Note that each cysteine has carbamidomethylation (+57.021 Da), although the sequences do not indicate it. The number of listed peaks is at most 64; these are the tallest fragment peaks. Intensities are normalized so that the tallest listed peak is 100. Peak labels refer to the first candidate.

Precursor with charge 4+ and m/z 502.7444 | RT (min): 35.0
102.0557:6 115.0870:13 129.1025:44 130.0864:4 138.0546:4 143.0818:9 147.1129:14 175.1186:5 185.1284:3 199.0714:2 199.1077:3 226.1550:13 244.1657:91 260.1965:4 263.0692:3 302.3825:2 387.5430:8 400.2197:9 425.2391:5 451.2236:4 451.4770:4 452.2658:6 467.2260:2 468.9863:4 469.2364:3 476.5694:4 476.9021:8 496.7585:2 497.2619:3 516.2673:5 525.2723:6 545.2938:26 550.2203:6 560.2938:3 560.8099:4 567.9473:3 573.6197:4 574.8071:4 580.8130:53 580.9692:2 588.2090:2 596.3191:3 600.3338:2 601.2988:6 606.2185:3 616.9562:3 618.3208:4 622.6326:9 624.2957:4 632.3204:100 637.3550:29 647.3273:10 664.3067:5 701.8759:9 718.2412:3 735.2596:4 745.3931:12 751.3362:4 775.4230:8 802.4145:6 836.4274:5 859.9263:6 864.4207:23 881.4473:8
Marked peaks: {"y(1) +R": 175.1186, "y(4) +AQW": 560.2938, "y(5) +S": 647.3273, "y(6) +K": 775.4230, "y(7)++ +K": 452.2658, "y(9)++ +GE": 545.2938, "y(10)++ +A": 580.8130, "y(10)+++": 387.5430, "y(11)++ +I": 637.3550, "y(11)+++": 425.2391, "y(12)++ +E": 701.8759, "y(13)++ +S": 745.3931, "y(13)+++": 497.2619, "y(14)++ +N": 802.4145, "y(15)++ +D": 859.9263, "y(15)+++": 573.6197, "y(16)+++ +M[Oxidation]": 622.6326, "y(16)++++": 467.2260, "b(2) +AA": 143.0818, "b(6)": 606.2185, "b(7) +E": 735.2596, "b(6)-H2O": 588.2090, "b(7)-NH3": 718.2412, "a(2)": 115.0870, "Imm-E": 102.0557}
Top hit: AAM[Oxidation]DNSEIAGEKKSAQWR 99%
Molecular formula: C83H134N26O30S
Mass error: +0.3 ppm
Explained intensity: 37%
Organism: Homo sapiens
Residues whose order the peaks leave open: G10-E11, A15-W17

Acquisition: Organism: Homo sapiens. Conditions of this sample: material: cultured breast cancer cells. The sample was digested using trypsin. The peptide ions were fragmented by HCD.